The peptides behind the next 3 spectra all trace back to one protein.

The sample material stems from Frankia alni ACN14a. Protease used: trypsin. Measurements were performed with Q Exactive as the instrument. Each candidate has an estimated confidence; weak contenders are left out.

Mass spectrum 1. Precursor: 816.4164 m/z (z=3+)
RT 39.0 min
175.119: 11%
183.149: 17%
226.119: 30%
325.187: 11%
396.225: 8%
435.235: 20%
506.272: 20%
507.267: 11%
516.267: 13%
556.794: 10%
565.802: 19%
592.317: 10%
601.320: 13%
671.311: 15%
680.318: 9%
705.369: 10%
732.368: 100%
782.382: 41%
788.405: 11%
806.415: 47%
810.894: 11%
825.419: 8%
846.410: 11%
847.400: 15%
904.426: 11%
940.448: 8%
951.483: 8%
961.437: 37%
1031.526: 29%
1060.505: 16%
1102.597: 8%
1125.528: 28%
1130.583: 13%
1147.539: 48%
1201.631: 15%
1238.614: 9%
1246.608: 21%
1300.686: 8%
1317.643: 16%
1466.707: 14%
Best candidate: YRNVTATPQVAVSVNDPEAPYR
Reliability: near certain
Fragment annotation: y1 175.119, int. PQ 226.119, int. PQV 325.187, int. PQVA 396.225, y3 435.235, y4 506.272, b9-H2O 2+ 507.267, b9 2+ 516.267, b10-H2O 2+ 556.794, b10 2+ 565.802, b11-H2O 2+ 592.317, b11 2+ 601.320, b6 705.369, y6 732.368, b7-H2O 788.405, b7 806.415, y7 847.400, y8 961.437, b9 1031.526, y9 1060.505, y10 1147.539, b11 1201.631, y11 1246.608, y12 1317.643

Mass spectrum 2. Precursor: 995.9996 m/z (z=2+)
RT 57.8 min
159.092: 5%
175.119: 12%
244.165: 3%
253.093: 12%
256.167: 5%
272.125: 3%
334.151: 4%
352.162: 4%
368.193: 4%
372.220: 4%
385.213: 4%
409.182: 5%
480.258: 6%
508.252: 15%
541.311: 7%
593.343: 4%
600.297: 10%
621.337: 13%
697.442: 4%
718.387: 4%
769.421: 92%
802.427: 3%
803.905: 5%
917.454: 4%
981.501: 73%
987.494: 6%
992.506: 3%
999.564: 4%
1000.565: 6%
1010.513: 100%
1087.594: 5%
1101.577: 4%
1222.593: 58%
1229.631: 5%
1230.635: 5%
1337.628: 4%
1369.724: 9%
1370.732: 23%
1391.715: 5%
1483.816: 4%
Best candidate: GVVERIDPDPLAEFFMR
Reliability: very likely
Fragment annotation: y1 175.119, b3 256.167, b4 385.213, b5 541.311, y4 600.297, b7 769.421, y13 2+ 803.905, b9 981.501, precursor-NH3 2+ 987.494, y8-H2O 992.506, y8 1010.513, y10 1222.593, y11 1337.628, b13 1391.715

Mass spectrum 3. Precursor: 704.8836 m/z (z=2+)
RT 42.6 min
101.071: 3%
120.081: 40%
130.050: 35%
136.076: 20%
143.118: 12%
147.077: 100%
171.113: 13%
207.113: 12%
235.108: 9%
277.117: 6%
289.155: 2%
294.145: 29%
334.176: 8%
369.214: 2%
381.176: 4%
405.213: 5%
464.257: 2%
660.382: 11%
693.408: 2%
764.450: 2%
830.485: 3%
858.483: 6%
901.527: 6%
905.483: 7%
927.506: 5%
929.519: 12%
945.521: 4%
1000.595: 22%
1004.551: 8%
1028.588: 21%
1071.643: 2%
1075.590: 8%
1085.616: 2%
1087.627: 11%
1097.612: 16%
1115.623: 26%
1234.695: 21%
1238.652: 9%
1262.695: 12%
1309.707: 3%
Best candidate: VAYAVRPTAVSFQ
Reliability: near certain
Fragment annotation: imm Q 101.071, imm F 120.081, y1-NH3 130.050, imm Y 136.076, a2 143.118, y1 147.077, b2 171.113, int. AY-CO 207.113, int. AY 235.108, y2-NH3 277.117, y2 294.145, b3 334.176, int. PTAV 369.214, y3 381.176, b4 405.213, b6 660.382, a8 830.485, b8 858.483, a9 901.527, y8 905.483, b9 929.519, a10 1000.595, y9 1004.551, b10 1028.588, y10 1075.590, a11 1087.627, b11-H2O 1097.612, b11 1115.623, a12 1234.695, y11 1238.652, b12 1262.695

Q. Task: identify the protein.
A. Pyridoxamine 5'-phosphate oxidase N-terminal domain-containing protein (FRAAL1619, Q0RQA2).

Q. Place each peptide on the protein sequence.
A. YRNVTATPQVAVSVNDPEAPYR (54-75), GVVERIDPDPLAEFFMR (81-97), VAYAVRPTAVSFQ (117-129).

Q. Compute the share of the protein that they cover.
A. 40%, that is 52 of 129 residues.